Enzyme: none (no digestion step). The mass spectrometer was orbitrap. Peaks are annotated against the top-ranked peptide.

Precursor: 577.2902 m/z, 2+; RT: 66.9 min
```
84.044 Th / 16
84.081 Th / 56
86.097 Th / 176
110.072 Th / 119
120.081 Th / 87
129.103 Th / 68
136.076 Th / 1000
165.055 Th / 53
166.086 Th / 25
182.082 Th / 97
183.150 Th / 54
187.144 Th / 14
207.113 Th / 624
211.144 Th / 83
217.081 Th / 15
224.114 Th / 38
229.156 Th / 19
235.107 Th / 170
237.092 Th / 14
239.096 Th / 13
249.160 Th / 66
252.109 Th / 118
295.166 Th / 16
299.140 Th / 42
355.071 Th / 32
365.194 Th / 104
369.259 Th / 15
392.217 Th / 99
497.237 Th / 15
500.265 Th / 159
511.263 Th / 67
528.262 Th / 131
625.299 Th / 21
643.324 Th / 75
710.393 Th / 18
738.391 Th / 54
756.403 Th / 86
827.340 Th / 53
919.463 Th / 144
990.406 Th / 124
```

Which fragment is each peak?
immonium L/I (86.10), immonium H (110.07), immonium Y (136.08), y1 (182.08), int. PL-CO (183.15), a2 (207.11), int. PL (211.14), int. NH-CO (224.11), b2 (235.11), int. NH (252.11), y2 (295.17), int. INH (365.19), y3 (392.22), b4 (511.26), b5 (625.30), y5 (643.32), y6 (756.40), y7 (919.46)

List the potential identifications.
AYYINHPLY
Probability correct: 99%

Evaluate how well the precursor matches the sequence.
Compared with the calculated m/z (577.2875), the error amounts to +4.7 ppm.

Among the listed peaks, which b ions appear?
b2, b4 and b5.

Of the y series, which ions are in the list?
y1, y2, y3, y5, y6 and y7.

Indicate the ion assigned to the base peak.
m/z 136.076 corresponds to immonium Y, i.e. the immonium ion of tyrosine.